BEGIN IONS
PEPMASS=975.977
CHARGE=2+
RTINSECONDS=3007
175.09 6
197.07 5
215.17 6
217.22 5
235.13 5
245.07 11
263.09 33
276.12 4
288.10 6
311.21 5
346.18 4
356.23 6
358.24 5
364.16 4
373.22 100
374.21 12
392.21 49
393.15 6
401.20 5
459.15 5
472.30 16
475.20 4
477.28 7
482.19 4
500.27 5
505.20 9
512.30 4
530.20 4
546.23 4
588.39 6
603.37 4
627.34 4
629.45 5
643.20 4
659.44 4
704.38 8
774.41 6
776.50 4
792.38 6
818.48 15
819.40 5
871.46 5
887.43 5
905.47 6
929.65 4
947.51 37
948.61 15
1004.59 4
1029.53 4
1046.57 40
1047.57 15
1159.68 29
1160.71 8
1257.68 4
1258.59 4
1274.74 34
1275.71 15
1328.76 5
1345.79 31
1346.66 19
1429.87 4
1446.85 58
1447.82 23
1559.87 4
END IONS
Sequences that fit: {"FDEITADLVENTMVPTR": "very strong"}
Mods: none
Share of listed intensity explained: 85%
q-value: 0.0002
Protein match: Chaperone protein DnaK (dnaK, B8I305)
Protein positions: 276-292
Organism: Ruminiclostridium cellulolyticum
Peak identities:
  373.22 y3
  1446.85 y13
  392.21 b3
  1046.57 y9
  947.51 y8
  1274.74 y11
  263.09 b2
  1345.79 y12
  1159.68 y10
  1447.82 y13 isotope
  1346.66 y12 isotope
  472.30 y4
  1275.71 y11 isotope
  818.48 y7
  948.61 y8 isotope
  1047.57 y9 isotope
  245.07 b2-H2O
  505.20 b4
  1160.71 y10 isotope
  704.38 y6
  477.28 a4
  175.09 y1
  792.38 b7
  356.23 y3-NH3
  774.41 b7-H2O
  588.39 b5-H2O
  905.47 b8
  393.15 b3 isotope
  235.13 a2
  819.40 y7 isotope
  1328.76 y12-NH3
  887.43 b8-H2O
  1559.87 y14
  364.16 a3
  659.44 b6-H2O
  603.37 y5
  1257.68 y11-NH3
  276.12 y2
  1004.59 b9
  1029.53 y9-NH3
  1258.59 y11-NH3 isotope

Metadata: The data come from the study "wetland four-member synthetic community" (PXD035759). Recorded for this sample: organism: Ruminiclostridium cellulolyticum + Desulfovibrio vulgaris + Methanospirillum hungatei + Methanosaeta concilii; strain: H10 + Hildenborough + JF-1 + GP6; material: cells (quad-culture cell pellet); medium: modified VM medium with 10 g/L cellulose. enzyme=trypsin. Fragmentation was carried out by HCD, with LTQ Orbitrap Elite as the instrument. Fragment masses are of low resolution, good to about 0.5 m/z.